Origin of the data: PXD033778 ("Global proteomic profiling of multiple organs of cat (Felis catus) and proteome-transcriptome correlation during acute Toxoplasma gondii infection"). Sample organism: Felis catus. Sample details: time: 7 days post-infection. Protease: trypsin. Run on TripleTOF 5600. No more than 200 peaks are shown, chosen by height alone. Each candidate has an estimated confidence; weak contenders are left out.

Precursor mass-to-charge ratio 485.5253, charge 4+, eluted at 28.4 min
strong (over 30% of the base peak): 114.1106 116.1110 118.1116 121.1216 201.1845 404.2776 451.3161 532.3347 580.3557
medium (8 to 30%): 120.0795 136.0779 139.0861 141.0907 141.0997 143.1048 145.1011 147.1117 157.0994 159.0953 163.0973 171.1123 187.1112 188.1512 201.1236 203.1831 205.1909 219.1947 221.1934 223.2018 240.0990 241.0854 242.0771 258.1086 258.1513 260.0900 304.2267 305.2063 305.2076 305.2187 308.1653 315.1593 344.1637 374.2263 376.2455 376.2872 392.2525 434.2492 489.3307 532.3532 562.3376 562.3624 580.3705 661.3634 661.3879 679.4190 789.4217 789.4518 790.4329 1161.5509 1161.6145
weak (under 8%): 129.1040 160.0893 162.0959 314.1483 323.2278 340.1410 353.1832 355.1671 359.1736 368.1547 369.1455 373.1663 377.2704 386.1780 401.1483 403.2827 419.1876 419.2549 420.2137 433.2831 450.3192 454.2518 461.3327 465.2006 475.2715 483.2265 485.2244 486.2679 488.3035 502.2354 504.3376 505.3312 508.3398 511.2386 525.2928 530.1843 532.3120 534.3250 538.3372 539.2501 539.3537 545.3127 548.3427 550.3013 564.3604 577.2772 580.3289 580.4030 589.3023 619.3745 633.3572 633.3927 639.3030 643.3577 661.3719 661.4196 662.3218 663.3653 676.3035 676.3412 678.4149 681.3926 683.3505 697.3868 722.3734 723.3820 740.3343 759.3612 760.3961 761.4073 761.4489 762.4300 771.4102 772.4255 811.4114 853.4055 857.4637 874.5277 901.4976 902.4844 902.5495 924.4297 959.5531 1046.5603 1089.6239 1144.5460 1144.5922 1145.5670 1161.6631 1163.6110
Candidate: (+304.21)-VQEQLGSDVVEK(+304.21)
P(correct): 99%
Other contenders: none found
Modifications: an iTRAQ 8-plex tag on the N-terminus and an iTRAQ 8-plex tag on K12; Molecular formula: C70[13C]14H143N21[15N]2O28; Monoisotopic mass: 1938.0883 Da; Matched intensity: 36%; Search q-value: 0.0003; Source protein: Phosphomannomutase (PMM2, A0ABI7WPV6); Organism: Felis catus; Neutral mass: 1938.072 Da; Order not fixed by the main ion series: L5-G6
Assigned peaks: tag reporter = 114.1106, tag reporter = 116.1110, tag reporter = 118.1116, tag reporter = 121.1216, a1 = 376.2872, b1 = 404.2776, y1 = 451.3161, a2 = 504.3376, b2 = 532.3347, y2-H2O = 562.3376, y2 = 580.3557, a3 = 633.3927, b3-H2O = 643.3577, b3 = 661.3879, y3-H2O = 661.4196, y3 = 679.4190, b4-NH3 = 772.4255, b4 = 789.4518, b6 = 959.5531, b7 = 1046.5603, b8-NH3 = 1144.5922, b8 = 1161.6145